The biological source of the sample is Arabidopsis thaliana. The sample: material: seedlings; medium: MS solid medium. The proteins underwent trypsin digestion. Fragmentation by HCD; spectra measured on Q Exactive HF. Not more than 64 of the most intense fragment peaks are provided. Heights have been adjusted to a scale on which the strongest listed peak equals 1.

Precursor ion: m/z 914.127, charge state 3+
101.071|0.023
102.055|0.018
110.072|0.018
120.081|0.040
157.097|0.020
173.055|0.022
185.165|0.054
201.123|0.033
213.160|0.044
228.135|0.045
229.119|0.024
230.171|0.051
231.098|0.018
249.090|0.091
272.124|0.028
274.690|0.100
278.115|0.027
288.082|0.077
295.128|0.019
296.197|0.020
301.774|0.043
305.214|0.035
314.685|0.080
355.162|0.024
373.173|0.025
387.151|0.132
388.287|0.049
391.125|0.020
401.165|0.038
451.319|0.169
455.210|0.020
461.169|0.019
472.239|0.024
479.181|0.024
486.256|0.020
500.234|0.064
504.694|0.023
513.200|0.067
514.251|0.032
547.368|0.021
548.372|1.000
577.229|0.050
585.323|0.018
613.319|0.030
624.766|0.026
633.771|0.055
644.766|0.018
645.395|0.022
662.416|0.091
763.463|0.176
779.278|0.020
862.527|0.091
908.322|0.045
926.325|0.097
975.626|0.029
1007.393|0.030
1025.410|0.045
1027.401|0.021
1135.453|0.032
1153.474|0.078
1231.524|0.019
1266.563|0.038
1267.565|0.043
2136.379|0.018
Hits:
1. M[Oxidation]TTEC[Carbamidomethyl]GTEVQIVGDDLLVTNPK[TMTpro] - probable, 90%
Mods: oxidation on M1, carbamidomethylation on C5 and a TMTpro tag on K22
Theoretical neutral mass: 2739.3631 Da
Explained intensity: 66%
Bonds covered: 8 of 21
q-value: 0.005
Annotated peaks:
101.071|0.023 = imm. Q
102.055|0.018 = imm. E
110.072|0.018 = n/a
120.081|0.040 = n/a
157.097|0.020 = internal VG
173.055|0.022 = internal GD
185.165|0.054 = internal IV-CO
201.123|0.033 = internal VT
213.160|0.044 = internal IV
228.135|0.045 = internal VQ
229.119|0.024 = internal EV
230.171|0.051 = n/a
231.098|0.018 = internal TE
249.090|0.091 = b(2)
272.124|0.028 = internal VGD
274.690|0.100 = y(2)++
278.115|0.027 = n/a
288.082|0.077 = internal GDD
295.128|0.019 = n/a
296.197|0.020 = n/a
301.774|0.043 = n/a
305.214|0.035 = intact tag
314.685|0.080 = n/a
355.162|0.024 = n/a
373.173|0.025 = n/a
387.151|0.132 = internal VGDD
388.287|0.049 = n/a
391.125|0.020 = internal TEC[Carbamidomethyl]
401.165|0.038 = internal GDDL
451.319|0.169 = y(1)
455.210|0.020 = n/a
461.169|0.019 = b(4)-H2O
472.239|0.024 = n/a
479.181|0.024 = b(4)
486.256|0.020 = n/a
500.234|0.064 = n/a
504.694|0.023 = n/a
513.200|0.067 = n/a
514.251|0.032 = n/a
547.368|0.021 = n/a
548.372|1.000 = y(2)
577.229|0.050 = n/a
585.323|0.018 = n/a
613.319|0.030 = n/a
624.766|0.026 = n/a
633.771|0.055 = n/a
644.766|0.018 = n/a
645.395|0.022 = y(3)-NH3
662.416|0.091 = y(3)
763.463|0.176 = y(4)
779.278|0.020 = n/a
862.527|0.091 = y(5)
908.322|0.045 = n/a
926.325|0.097 = b(8)
975.626|0.029 = n/a
1007.393|0.030 = n/a
1025.410|0.045 = n/a
1027.401|0.021 = n/a
1135.453|0.032 = n/a
1153.474|0.078 = n/a
1231.524|0.019 = n/a
1266.563|0.038 = n/a
1267.565|0.043 = n/a
2136.379|0.018 = n/a